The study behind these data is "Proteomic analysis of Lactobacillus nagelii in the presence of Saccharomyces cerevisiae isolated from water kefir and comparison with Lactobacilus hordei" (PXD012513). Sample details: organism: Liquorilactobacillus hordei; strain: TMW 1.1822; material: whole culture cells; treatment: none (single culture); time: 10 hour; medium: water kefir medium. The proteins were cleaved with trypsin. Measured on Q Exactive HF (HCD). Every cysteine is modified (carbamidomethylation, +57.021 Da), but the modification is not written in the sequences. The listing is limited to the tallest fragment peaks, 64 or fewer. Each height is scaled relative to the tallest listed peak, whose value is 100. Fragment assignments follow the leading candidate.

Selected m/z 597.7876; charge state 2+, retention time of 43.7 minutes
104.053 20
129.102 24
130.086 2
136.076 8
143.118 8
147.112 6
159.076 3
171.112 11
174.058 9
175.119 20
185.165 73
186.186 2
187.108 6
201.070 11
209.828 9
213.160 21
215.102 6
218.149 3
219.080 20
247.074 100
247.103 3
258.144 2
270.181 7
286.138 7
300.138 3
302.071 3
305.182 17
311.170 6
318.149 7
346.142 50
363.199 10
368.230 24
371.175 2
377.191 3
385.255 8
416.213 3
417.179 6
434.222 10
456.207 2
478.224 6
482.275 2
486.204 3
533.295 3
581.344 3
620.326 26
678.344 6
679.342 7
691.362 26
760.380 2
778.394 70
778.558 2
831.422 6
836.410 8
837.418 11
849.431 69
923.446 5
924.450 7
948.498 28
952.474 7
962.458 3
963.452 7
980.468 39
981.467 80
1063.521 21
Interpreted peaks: 147.112 (y1) | 218.149 (y2) | 305.182 (y3) | 434.222 (y4) | 533.295 (y5) | 620.326 (y6) | 691.362 (y7) | 778.394 (y8) | 849.431 (y9) | 948.498 (y10) | 1063.521 (y11) | 247.074 (b2) | 346.142 (b3) | 417.179 (b4) | 129.102 (y1-18) | 130.086 (y1-17) | 416.213 (y4-18) | 760.380 (y8-18) | 831.422 (y9-18) | 486.204 (b5-18) | 219.080 (a2) | 318.149 (a3) | 143.118 (VA-28 internal) | 159.076 (AS internal) | 171.112 (VA internal) | 187.108 (SV internal) | 215.102 (DV internal) | 258.144 (VAS internal) | 286.138 (DVA internal) | 104.053 (Imm-M)
Best match: MDVASASVESAK - confident
Error: +0.7 ppm | Precursor neutral mass: 1193.561 Da
Probably mixed in: VIGSGTSLDTSR/2 at m/z 596.81, with 175.119 (y1) | 213.160 (b2) | 270.181 (b3) | 363.199 (y3) | 478.224 (y4) | 678.344 (y6) | 836.410 (y8) | 923.446 (y9) | 980.468 (y10)